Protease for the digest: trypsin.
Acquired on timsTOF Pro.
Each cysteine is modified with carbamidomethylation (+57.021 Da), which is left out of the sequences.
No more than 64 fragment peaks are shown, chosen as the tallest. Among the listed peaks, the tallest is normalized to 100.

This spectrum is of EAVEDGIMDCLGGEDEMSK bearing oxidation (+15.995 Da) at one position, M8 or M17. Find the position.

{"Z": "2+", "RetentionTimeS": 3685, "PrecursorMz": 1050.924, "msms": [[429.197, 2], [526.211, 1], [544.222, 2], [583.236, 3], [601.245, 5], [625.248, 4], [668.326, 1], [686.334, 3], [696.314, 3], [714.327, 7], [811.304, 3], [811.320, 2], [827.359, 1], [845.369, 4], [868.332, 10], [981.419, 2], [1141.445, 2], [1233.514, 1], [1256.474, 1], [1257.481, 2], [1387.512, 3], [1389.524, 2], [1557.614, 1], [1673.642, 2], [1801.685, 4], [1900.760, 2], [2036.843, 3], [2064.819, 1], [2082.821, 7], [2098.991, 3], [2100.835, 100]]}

The modified residue is M17: EAVEDGIMDCLGGEDEM[Oxidation]SK. M17 fits y5 at 625.248, b8 at 845.369 and y8 at 868.332; the alternative, M8, fails to.

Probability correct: 99%
Ion assignments:
  625.25 y5
  868.33 y8
  981.42 y9
  1141.45 y10
  1256.47 y11
  1387.51 y12
  1557.61 y14
  1801.69 y16
  1900.76 y17
  429.20 b4
  544.22 b5
  601.25 b6
  714.33 b7
  845.37 b8
  1233.51 b11
  526.21 b5-H2O
  583.24 b6-H2O
  696.31 b7-H2O
  827.36 b8-H2O
  686.33 a7
  2100.84 precursor
  1257.48 y11 M+1